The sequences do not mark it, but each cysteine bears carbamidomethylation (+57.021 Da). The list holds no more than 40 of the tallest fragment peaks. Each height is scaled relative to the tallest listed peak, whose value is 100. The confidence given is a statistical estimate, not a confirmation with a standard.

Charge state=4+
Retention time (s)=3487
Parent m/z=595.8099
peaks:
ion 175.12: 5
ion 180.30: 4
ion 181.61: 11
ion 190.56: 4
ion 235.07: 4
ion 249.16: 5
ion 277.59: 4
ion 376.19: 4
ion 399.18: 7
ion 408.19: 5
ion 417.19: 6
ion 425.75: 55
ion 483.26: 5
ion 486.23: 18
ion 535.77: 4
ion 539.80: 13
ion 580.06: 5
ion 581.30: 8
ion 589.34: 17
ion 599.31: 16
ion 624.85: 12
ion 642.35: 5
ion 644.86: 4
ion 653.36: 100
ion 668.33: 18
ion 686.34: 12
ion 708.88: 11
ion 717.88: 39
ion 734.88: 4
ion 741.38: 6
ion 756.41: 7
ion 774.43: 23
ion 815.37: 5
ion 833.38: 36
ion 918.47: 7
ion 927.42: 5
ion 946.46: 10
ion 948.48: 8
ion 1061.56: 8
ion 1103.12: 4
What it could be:
1. ERAEISM(ox)LEGAVLDIRYGVSR	99%
Chemical formula: C101H170N30O34S | Calculated monoisotopic mass: 2379.2216 Da | Precursor error: -4.7 ppm | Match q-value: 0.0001 | Organism: Schistosoma japonicum | Measured neutral mass: 2379.210 Da | Order not shown by the fragments: E1-E4, I15-R16, Y17-S20
Annotation:
y1 175.12
internal SM(ox) 235.07
b7-18^2 408.19
b7^2 417.19
y7^2 425.75
y8^2 483.26
b4 486.23
y9^2 539.80
y5 581.30
y10^2 589.34
b5 599.31
y11^2 624.85
y12-17^2 644.86
y12^2 653.36
b6-18 668.33
b6 686.34
y13-18^2 708.88
y13^2 717.88
y14^2 774.43
b7-18 815.37
b7 833.38
a8 918.47
b8 946.46
y8-17 948.48
y9-17 1061.56

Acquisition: The sample material stems from Mus musculus. The enzyme used for digestion was trypsin. MS instrument: Orbitrap Fusion Lumos | fragmentation: HCD.